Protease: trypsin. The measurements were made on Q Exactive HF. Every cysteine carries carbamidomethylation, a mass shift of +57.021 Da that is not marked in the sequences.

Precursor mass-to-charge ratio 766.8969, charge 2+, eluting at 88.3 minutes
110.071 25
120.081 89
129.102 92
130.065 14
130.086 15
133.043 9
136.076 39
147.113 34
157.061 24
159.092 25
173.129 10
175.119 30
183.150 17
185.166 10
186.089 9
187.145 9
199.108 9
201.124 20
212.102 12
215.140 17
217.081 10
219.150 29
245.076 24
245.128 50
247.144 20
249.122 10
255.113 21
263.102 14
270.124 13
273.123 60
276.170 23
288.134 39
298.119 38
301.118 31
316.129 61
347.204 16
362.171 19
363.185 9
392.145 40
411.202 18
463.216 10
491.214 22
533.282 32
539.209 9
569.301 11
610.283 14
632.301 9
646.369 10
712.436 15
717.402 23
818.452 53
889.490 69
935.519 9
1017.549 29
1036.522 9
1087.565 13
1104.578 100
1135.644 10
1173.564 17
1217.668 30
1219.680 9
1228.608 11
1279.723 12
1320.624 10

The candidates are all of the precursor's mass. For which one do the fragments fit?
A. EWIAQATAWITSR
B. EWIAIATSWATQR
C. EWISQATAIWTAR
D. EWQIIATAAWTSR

C (EWISQATAIWTAR). Matched b and y ion counts: 4 for A, 4 for B, 11 for C and 3 for D.

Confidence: 0.99
Labelled peaks: 1104.578 = y10+, 889.490 = y8+, 316.129 = b2+, 818.452 = y7+, 288.134 = a2+, 298.119 = b2-H2O+, 533.282 = y4+, 175.119 = y1+, 1217.668 = y11+, 1017.549 = y9+, 159.092 = imm(W), 717.402 = y6+, 411.202 = b3-H2O+, 347.204 = y3+, 646.369 = y5+